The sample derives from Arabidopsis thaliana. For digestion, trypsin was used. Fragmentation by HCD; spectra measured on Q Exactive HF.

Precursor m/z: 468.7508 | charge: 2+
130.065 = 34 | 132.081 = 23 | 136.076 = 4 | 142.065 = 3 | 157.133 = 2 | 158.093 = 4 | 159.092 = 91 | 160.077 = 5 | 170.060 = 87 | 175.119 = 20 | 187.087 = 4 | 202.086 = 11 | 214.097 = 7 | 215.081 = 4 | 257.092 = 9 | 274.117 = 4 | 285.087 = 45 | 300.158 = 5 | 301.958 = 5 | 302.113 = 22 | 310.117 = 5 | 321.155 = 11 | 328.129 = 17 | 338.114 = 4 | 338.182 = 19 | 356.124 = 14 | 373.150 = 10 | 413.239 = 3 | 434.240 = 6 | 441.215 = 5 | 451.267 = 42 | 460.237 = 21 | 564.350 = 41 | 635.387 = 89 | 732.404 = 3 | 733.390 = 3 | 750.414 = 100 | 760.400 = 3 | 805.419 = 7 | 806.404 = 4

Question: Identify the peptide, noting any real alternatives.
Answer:
#1 WDALLYR (secure)

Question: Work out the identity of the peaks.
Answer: {"750.41": "y6", "159.09": "imm. W", "635.39": "y5", "451.27": "y3", "564.35": "y4", "302.11": "b2", "460.24": "parent-NH3^2", "175.12": "y1", "338.18": "y2", "321.16": "y2-NH3", "373.15": "b3", "434.24": "y3-NH3", "300.16": "internal DAL", "136.08": "imm. Y", "274.12": "a2", "158.09": "y1-NH3", "733.39": "y6-NH3", "732.40": "y6-H2O", "413.24": "internal DALL"}

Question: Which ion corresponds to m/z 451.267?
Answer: The signal at m/z 451.267 is annotated y3: the last 3 residues (LYR), charge 1+.

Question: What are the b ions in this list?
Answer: b2 and b3.

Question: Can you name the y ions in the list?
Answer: y1, y2, y3, y4, y5 and y6.